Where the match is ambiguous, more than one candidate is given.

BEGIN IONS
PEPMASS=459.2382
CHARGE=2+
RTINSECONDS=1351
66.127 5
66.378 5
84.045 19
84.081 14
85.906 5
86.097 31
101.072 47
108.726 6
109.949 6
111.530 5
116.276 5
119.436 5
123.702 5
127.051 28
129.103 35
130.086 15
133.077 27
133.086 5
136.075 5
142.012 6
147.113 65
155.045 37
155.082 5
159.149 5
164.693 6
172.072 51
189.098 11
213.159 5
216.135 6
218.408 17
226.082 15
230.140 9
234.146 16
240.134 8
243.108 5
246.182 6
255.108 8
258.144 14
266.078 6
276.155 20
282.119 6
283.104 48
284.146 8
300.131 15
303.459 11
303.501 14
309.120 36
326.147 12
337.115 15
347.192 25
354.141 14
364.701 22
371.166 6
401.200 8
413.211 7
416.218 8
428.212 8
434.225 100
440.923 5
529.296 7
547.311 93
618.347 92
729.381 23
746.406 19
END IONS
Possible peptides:
1. GNQALSAEK 0.99
PTMs: none; Monoisotopic mass: 916.4614 Da; Share of listed intensity explained: 70%; Bonds covered: 7 of 8; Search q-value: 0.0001; Protein match: Stress-induced-phosphoprotein 1 (Stip1, Q9VPN5); Location: 11-19; Taxon: Drosophila melanogaster; Precursor neutral mass: 916.462 Da
Marked peaks: 147.113 is y1 +K | 276.155 is y2 +E | 347.192 is y3 +A | 434.225 is y4 +S | 547.311 is y5 +L | 618.347 is y6 +A | 746.406 is y7 +Q | 172.072 is b2 +GN | 300.131 is b3 +Q | 371.166 is b4 +A | 129.103 is y1-H2O | 130.086 is y1-NH3 | 258.144 is y2-H2O | 416.218 is y4-H2O | 529.296 is y5-H2O | 729.381 is y7-NH3 | 364.701 is y7-H2O²⁺ | 155.045 is b2-NH3 | 282.119 is b3-H2O | 283.104 is b3-NH3 | 354.141 is b4-NH3 | 243.108 is internal NQ | 84.045 is imm. E-H2O | 84.081 is imm. K-NH3 | 86.097 is imm. L/I | 101.072 is imm. Q

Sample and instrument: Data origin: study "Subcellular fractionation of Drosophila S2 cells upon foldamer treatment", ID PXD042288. Species of origin: Drosophila melanogaster. Protease: trypsin. MS/MS on Q Exactive HF, fragmentation by HCD.